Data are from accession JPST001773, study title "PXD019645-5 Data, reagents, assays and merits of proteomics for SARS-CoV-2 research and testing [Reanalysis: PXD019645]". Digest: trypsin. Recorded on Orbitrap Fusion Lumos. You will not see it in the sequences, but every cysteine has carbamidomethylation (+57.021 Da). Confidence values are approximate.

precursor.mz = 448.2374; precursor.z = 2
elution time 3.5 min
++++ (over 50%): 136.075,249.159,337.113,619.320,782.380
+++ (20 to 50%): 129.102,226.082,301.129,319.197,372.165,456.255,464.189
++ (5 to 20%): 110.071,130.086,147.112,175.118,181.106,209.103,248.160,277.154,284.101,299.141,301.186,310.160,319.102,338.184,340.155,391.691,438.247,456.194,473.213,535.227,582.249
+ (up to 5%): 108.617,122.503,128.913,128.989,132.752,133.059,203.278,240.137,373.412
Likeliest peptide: LYYHATK - 99%
PTMs: none
Monoisotopic mass: 894.4600 Da
Intensity explained: 76%
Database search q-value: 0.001
Observed mass: 894.460 Da
Order not shown by the fragments: none
Interpreted peaks: 110.071 immonium H, 129.102 y1-H2O, 130.086 y1-NH3, 136.075 immonium Y, 147.112 y1, 181.106 internal-HA-CO, 209.103 internal-HA, 248.160 y2, 249.159 a2, 277.154 b2, 301.129 internal-YH, 301.186 y3-H2O, 310.160 y5++, 319.197 y3, 372.165 internal-YHA, 391.691 y6++, 438.247 y4-H2O, 456.255 y4, 464.189 internal-YYH, 473.213 internal-YHAT, 535.227 internal-YYHA, 619.320 y5, 782.380 y6